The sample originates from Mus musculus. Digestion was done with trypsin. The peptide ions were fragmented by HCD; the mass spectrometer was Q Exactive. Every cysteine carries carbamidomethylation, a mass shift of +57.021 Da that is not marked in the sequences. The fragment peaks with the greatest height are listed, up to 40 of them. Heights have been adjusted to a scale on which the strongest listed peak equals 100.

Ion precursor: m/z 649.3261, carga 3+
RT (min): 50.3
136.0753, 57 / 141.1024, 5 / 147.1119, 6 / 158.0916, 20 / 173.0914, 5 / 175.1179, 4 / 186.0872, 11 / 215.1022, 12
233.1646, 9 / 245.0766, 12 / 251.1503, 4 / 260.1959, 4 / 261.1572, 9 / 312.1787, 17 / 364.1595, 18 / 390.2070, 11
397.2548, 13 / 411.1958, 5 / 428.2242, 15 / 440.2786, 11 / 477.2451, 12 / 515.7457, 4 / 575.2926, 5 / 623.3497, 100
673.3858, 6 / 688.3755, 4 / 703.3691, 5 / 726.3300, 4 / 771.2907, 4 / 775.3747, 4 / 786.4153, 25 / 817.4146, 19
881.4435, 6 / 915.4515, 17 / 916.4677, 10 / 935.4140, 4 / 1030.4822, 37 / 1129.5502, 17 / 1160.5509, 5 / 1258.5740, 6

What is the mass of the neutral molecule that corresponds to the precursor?
Subtract 1.00728 from the m/z and multiply the result by 3: 1944.956 Da.

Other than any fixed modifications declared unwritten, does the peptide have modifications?
Yes, the peptide has a diglycine remnant of ubiquitin on K3.

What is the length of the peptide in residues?
Length: 15 residues.

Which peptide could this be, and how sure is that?
  NAK[GG]FLEVDEYPEHIK: 0.99

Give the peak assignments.
m/z 147.1119: y1 +K
m/z 260.1959: y2 +I
m/z 397.2548: y3 +H
m/z 623.3497: y5 +PE
m/z 312.1787: y5(2+)
m/z 786.4153: y6 +Y
m/z 915.4515: y7 +E
m/z 1030.4822: y8 +D
m/z 515.7457: y8(2+)
m/z 1129.5502: y9 +V
m/z 916.4677: y14(2+)
m/z 186.0872: b2 +NA
m/z 428.2242: b3 +K[GG]
m/z 575.2926: b4 +F
m/z 688.3755: b5 +L
m/z 817.4146: b6 +E
m/z 1160.5509: b9 +VDE
m/z 411.1958: b3-NH3
m/z 158.0916: a2
m/z 215.1022: int. VD
m/z 233.1646: int. FL-CO
m/z 245.0766: int. DE
m/z 251.1503: int. HI
m/z 261.1572: int. FL
m/z 364.1595: int. PEH
m/z 477.2451: int. PEHI
m/z 136.0753: immonium Y

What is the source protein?
Ubiquitin carboxyl-terminal hydrolase 47 (Usp47, Q8BY87), residues 569 to 583.

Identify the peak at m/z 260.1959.
m/z 260.1959: y2, the last 2 residues (IK), charge 1+.

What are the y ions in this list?
y1, y2, y3, y5, y6, y7, y8, y9 and y14.

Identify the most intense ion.
Ion: y5. m/z: 623.3497. Corresponds to the last 5 residues (PEHIK), charge 1+.